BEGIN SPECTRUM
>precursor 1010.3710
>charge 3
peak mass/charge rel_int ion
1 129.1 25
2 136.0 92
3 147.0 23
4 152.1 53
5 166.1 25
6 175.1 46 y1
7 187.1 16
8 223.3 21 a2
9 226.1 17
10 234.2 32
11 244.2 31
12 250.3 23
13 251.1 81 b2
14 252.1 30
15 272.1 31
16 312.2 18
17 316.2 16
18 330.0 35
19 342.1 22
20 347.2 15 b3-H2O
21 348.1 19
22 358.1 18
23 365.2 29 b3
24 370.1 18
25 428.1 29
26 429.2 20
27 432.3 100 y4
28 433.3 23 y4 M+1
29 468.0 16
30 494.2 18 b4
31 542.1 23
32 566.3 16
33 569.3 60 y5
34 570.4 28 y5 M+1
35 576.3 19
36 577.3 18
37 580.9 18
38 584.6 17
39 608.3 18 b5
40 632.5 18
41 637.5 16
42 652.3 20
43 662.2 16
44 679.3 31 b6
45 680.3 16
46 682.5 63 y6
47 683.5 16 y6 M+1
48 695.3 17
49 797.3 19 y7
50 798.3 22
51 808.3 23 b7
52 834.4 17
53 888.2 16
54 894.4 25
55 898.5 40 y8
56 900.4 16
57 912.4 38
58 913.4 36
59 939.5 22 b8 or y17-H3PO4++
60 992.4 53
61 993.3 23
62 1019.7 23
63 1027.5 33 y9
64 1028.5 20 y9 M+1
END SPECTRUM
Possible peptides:
  LHNENAEMDS[Phospho]DS[Phospho]S[Phospho]SSGTETDLHGSLR - long shot
  LHNENAEMDS[Phospho]DSSS[Phospho]S[Phospho]GTETDLHGSLR - long shot
  LHNENAEMDS[Phospho]DSS[Phospho]S[Phospho]SGTETDLHGSLR - long shot
  LHNENAEMDS[Phospho]DS[Phospho]SSS[Phospho]GTETDLHGSLR - long shot
Too few site-determining ions to place the modification firmly.
Measured neutral mass: 3028.091 Da

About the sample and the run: Organism: Mus musculus. These spectra were measured on Orbitrap Fusion Lumos. Fragments were measured at unit resolution, so match them within 0.5 m/z.